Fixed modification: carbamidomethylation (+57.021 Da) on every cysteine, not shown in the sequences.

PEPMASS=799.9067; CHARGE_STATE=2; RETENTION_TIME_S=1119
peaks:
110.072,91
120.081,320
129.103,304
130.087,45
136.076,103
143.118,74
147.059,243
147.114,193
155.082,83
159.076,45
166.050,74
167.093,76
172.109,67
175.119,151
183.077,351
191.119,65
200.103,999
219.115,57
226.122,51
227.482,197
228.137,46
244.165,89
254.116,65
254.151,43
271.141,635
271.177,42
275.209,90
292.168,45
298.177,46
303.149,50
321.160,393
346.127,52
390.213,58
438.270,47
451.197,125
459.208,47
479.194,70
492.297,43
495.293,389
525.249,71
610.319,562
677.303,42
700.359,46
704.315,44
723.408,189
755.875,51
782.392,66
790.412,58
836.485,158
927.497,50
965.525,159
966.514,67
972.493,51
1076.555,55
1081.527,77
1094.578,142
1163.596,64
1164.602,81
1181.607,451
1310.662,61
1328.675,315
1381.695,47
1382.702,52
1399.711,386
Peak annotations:
y1 +K: 147.11
y2 +K: 275.21
y3 +Y: 438.27
y4 +G: 495.29
y5 +N[Deamidated]: 610.32
y6 +L: 723.41
y7 +L: 836.49
y8 +E: 965.53
y9 +E: 1094.58
y10 +S: 1181.61
y11 +F: 1328.68
y12 +A: 1399.71
y12(2+): 700.36
b2 +AQ: 200.10
b3 +A: 271.14
y1-18: 129.10
y1-17: 130.09
y9-18: 1076.56
y10-18: 1163.60
y11-18: 1310.66
y12-18: 1381.70
y12-17: 1382.70
y13-17(2+): 755.88
b2-17: 183.08
b3-17: 254.12
a2: 172.11
internal-AF-28: 191.12
internal-AF: 219.12
internal-YK: 292.17
internal-SEE: 346.13
internal-SEEL: 459.21
immonium F: 120.08
immonium Y: 136.08
y10-18+i: 1164.60
First choice: AQAFSEELLN[Deamidated]GYKK (0.99)
Chemical formula: C72H111N17O24
Monoisotopic mass: 1597.7988 Da
Precursor error: +0.0 ppm
Bonds covered: 12 of 13
Precursor neutral mass: 1597.799 Da
Order not shown by the fragments: A1-Q2

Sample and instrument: Digested with trypsin. Recorded with HCD fragmentation (instrument: Q Exactive HF).